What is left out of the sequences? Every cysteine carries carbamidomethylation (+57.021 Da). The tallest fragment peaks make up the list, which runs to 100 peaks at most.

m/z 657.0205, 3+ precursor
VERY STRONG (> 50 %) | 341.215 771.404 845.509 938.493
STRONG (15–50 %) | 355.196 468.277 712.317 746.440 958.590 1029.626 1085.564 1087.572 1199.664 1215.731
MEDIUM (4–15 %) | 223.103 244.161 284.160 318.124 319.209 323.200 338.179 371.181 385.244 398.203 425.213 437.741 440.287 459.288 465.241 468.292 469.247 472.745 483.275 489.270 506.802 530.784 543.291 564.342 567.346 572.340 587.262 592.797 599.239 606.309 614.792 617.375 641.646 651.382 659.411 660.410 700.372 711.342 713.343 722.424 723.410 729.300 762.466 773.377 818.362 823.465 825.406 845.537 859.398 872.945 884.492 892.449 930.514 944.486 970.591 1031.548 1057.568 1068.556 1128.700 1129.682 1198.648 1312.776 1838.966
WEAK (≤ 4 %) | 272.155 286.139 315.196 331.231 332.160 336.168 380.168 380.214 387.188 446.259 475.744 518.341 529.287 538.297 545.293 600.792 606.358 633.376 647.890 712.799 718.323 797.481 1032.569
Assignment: IILSHSATDFLLDAMPPK
ID confidence: very high, 99%
Other possibilities: n/a
Intensity explained: 35%
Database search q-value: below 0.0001
Neutral mass: 1968.040 Da
Ions assigned:
y2+: 244.161
y3+: 341.215
y5+: 543.291
y5++: 272.155
y7+: 771.404
y8+: 884.492
y9+: 1031.548
b5+: 564.342
b6+: 651.382
b7+: 722.424
b8+: 823.465
b9+: 938.493
b10+: 1085.564
b11+: 1198.648
y17-NH3+: 1838.966
b6-H2O+: 633.376
a10+: 1057.568
internal-LSH: 338.179
internal-LSHS: 425.213
internal-DFLL: 489.270

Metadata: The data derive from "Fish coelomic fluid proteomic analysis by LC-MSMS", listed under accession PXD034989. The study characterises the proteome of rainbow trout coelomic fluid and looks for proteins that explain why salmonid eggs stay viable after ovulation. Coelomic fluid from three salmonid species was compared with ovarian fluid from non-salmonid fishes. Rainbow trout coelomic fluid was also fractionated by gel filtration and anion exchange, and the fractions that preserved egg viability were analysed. Digest: trypsin. What were the spectra measured on? timsTOF Pro.